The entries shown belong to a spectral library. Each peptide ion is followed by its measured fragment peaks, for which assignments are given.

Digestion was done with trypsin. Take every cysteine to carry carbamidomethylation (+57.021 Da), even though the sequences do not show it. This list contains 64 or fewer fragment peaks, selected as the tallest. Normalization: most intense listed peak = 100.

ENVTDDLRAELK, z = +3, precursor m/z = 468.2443
102.06 51 a1
125.23 5
126.60 4
129.03 5
129.10 100 y1-H2O
130.09 70 y1-NH3
138.21 5
139.05 8
146.50 5
147.11 91 y1
169.10 14
173.13 16
181.06 34
181.31 6
186.12 13
199.07 9 int(TD-H2O)
209.06 9
217.08 10 int(TD)
217.11 6
226.08 44 b2-H2O
242.19 9 y2-H2O
244.09 11 b2
260.20 44 y2
280.13 97
297.16 29
381.17 7
400.54 6
409.17 11
422.75 22 y7(2+)
470.27 44 int(LRAE)
480.26 39 y8(2+)
571.02 6
580.33 11 y10(2+)
583.36 7
585.31 19
672.33 10
700.33 37
729.46 92 y6
801.37 46
813.42 8
914.45 7
959.51 17 y8
1060.56 97 y9
1060.57 9
Estimated confidence: high, 99%

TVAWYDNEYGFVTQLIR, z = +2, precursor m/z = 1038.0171
147.11 3
158.09 2 y1-NH3
159.09 68 W immonium
171.11 3 int(VA)
173.13 47 a2
175.12 30 y1
186.12 3
187.09 7
196.09 2
197.13 3
200.14 3
200.54 3
201.12 65 b2
229.12 13
230.13 10 int(AW-CO)
233.16 5
235.14 4
243.13 3
244.09 7 int(NE)
245.08 3
258.12 40 int(AW)
261.13 4
272.16 38 b3
288.20 9 y2
294.15 5
299.17 3
312.05 13
322.16 7
330.06 38
401.29 5 y3
410.03 10
428.04 49
430.26 12
494.27 14
508.00 23
522.18 6 int(YDNE)
529.35 7 y4
630.40 41 y5
729.46 26 y6
876.54 6 y7
877.41 7
933.55 65 y8
1096.61 100 y9
1177.99 5
1226.68 8
1305.66 5
1339.70 59 y11
1454.73 74 y12
1617.80 76 y13
Estimated confidence: high, 99%

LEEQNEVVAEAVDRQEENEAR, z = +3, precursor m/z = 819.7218
175.12 26 y1
178.73 5
181.06 7
181.44 4
182.60 4
186.09 4
206.04 4
215.14 59 a2
230.15 5
240.10 7
241.08 12
243.13 29 b2
246.16 30 y2
304.16 8
312.05 13
330.06 24
354.14 6
410.02 8
428.04 13
516.25 33 y8(2+)
516.75 13
669.27 9
723.32 6
759.86 28
861.04 7
1099.01 6 y19-H2O(2+)
1155.03 7
1316.62 31 y11
1516.70 54 y13
1615.77 92 y14
1714.83 63 y15
1825.86 19 y16-H2O
1843.88 60 y16
1957.91 100 y17
2068.96 26 y18-NH3
2085.97 15 y18
2214.99 37
Estimated confidence: high, 99%